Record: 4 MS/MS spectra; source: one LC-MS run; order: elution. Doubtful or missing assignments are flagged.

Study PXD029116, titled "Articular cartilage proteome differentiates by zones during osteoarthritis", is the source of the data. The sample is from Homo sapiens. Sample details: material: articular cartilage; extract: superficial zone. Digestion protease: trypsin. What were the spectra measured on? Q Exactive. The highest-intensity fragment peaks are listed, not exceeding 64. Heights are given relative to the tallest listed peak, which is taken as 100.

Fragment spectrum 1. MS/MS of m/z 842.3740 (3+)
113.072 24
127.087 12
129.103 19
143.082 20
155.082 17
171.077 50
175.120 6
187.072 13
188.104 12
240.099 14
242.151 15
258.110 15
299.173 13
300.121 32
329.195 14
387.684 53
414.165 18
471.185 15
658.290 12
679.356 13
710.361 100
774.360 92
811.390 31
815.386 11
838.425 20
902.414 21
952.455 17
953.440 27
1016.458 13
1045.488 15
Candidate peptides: {"GDAGP[Oxidation]AGPKGEP[Oxidation]GSP[Oxidation]GENGAP[Oxidation]GQM[Oxidation]GPR": 0.20, "GDAGPAGP[Oxidation]KGEP[Oxidation]GSP[Oxidation]GENGAP[Oxidation]GQM[Oxidation]GPR": 0.15}
Peak assignments (best match):
175.120,y1
329.195,y3
774.360,y7
387.684,y7++
902.414,y9
1016.458,y10
658.290,y13++
414.165,b5
953.440,b11
710.361,y7-CH4SO
838.425,y9-CH4SO
240.099,internal-P[Oxidation]GS-H2O
258.110,internal-P[Oxidation]GS
300.121,internal-GEP[Oxidation]
471.185,internal-P[Oxidation]GENG

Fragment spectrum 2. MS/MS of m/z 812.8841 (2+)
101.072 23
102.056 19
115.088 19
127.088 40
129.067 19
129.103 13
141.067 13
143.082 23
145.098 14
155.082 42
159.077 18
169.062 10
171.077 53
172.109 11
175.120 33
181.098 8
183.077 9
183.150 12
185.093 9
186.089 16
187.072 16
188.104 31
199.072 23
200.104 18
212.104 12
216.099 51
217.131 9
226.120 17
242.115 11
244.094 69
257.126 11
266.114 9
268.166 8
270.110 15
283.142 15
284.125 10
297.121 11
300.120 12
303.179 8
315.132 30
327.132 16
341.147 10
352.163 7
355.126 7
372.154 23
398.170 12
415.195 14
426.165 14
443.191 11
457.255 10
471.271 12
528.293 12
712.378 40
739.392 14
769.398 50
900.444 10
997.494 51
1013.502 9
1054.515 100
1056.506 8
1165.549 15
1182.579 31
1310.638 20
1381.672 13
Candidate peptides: {"[Carbamidomethyl]-GEAGAQGPMGPSGPAGAR": 0.60}
Peak assignments:
175.120,y1
303.179,y3
471.271,y5
528.293,y6
712.378,y8
769.398,y9
900.444,y10
997.494,y11
1054.515,y12
1182.579,y13
1310.638,y15
1381.672,y16
244.094,b2
315.132,b3
372.154,b4
443.191,b5
1165.549,y13-NH3
297.121,b3-H2O
216.099,a2
415.195,a5
127.088,internal-GP-CO
129.067,internal-AG
155.082,internal-GP
172.109,internal-AQ-CO
185.093,internal-PS
186.089,internal-QG
200.104,internal-AQ
226.120,internal-GPA
242.115,internal-GPS
257.126,internal-GAQ
283.142,internal-QGP
101.072,Imm-Q
102.056,Imm-E

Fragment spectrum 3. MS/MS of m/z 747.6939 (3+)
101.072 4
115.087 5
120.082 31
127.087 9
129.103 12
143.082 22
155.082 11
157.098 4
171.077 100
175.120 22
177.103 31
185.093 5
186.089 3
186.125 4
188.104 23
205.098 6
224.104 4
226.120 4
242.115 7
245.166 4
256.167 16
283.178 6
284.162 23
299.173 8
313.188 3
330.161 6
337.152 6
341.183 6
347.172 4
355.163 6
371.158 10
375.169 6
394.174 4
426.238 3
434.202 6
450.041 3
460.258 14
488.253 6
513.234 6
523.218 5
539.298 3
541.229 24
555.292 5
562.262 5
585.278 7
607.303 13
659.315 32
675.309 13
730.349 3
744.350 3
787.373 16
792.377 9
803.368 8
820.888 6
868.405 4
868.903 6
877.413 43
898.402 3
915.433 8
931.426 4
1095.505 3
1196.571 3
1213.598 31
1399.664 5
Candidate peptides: {"GFP[Oxidation]GLP[Oxidation]GPSGEP[Oxidation]GKQGAPGASGDR": 0.75}
Peak assignments:
175.120,y1
347.172,y3
434.202,y4
562.262,y6
659.315,y7
330.161,y7++
730.349,y8
787.373,y9
915.433,y10
1213.598,y13
607.303,y13++
1399.664,y15
792.377,y17++
820.888,y18++
877.413,y19++
205.098,b2
375.169,b4
488.253,b5
898.402,y10-NH3
1196.571,y13-NH3
868.405,y19-H2O++
868.903,y19-NH3++
177.103,a2
460.258,a5
127.087,internal-GP-CO
143.082,internal-P[Oxidation]G-CO
155.082,internal-GP
157.098,internal-PS-CO
171.077,internal-P[Oxidation]G
185.093,internal-PS
186.089,internal-QG
186.125,internal-GK
224.104,internal-GPS-H2O
226.120,internal-GAP
242.115,internal-GPS
284.162,internal-P[Oxidation]GL
299.173,internal-P[Oxidation]GK
341.183,internal-GLP[Oxidation]G
355.163,internal-P[Oxidation]GPS
371.158,internal-PSGE
541.229,internal-P[Oxidation]GPSGE
555.292,internal-P[Oxidation]GKQGA
101.072,Imm-Q
120.082,Imm-F

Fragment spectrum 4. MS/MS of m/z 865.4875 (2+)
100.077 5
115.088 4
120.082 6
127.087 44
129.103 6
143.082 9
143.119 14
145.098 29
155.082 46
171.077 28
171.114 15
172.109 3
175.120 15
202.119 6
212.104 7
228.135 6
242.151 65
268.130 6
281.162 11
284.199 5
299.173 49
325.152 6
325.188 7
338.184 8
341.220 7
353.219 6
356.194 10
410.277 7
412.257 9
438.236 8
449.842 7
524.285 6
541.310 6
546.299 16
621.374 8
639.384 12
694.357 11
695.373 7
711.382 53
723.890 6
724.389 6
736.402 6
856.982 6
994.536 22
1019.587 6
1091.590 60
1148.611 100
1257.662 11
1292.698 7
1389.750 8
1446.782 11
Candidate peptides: {"GLLGP[Oxidation]KGPP[Oxidation]GIP[Oxidation]GPP[Oxidation]GVR": 0.70}
Peak assignments:
175.120,y1
541.310,y5
711.382,y7
994.536,y10
1091.590,y11
546.299,y11++
1148.611,y12
1389.750,y14
1446.782,y15
723.890,y15++
171.114,b2
284.199,b3
341.220,b4
639.384,b7
1019.587,b11
524.285,y5-NH3
694.357,y7-NH3
621.374,b7-H2O
143.119,a2
856.982,prec-NH3++
127.087,internal-GP-CO
143.082,internal-GP[Oxidation]-CO
155.082,internal-GP
171.077,internal-GP[Oxidation]
242.151,internal-P[Oxidation]K
268.130,internal-GPP[Oxidation]
299.173,internal-GP[Oxidation]K
325.152,internal-GPP[Oxidation]G
356.194,internal-GP[Oxidation]KG
412.257,internal-LGP[Oxidation]K
724.389,y15++ iso1